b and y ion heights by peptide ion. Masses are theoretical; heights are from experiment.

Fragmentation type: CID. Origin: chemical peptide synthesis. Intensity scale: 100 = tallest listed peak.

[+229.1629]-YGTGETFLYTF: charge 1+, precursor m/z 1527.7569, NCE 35
450.255 2 b2
551.303 7 b3
608.324 7 b4
737.367 44 b5
838.414 39 b6
985.483 76 b7
1098.567 100 b8
1261.630 56 b9
1362.678 20 b10

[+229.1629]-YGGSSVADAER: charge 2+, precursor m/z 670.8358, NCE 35
375.199 67 y3
393.234 11 b1
450.255 5 b2
474.723 1 y10++
490.226 3 y4
507.276 3 b3
561.263 3 y5
594.308 12 b4
660.331 2 y6
681.341 10 b5
747.363 3 y7
780.409 14 b6
834.395 2 y8
851.446 12 b7
891.417 5 y9
948.438 26 y10
966.473 100 b8
1037.510 9 b9
1166.553 20 b10

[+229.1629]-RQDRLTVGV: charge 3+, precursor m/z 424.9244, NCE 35
175.108 20 y2
193.639 10 b1++
257.669 10 b2++
315.182 100 b3++
380.222 5 y7++
386.271 60 b1
393.233 15 b4++
500.298 10 b6++
514.330 5 b2
549.833 25 b7++
578.343 55 b8++
644.409 35 y6

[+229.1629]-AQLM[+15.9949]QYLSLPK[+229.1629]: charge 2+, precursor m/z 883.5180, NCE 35
301.207 4 b1
376.276 12 y1
429.266 8 b2
473.328 100 y2
542.350 8 b3
586.413 8 y3
673.445 21 y4
689.385 4 b4
786.529 17 y5
817.444 8 b5
949.592 8 y6
980.507 12 b6
1077.651 8 y7
1093.591 17 b7
1180.623 17 b8
1224.686 4 y8
1293.707 25 b9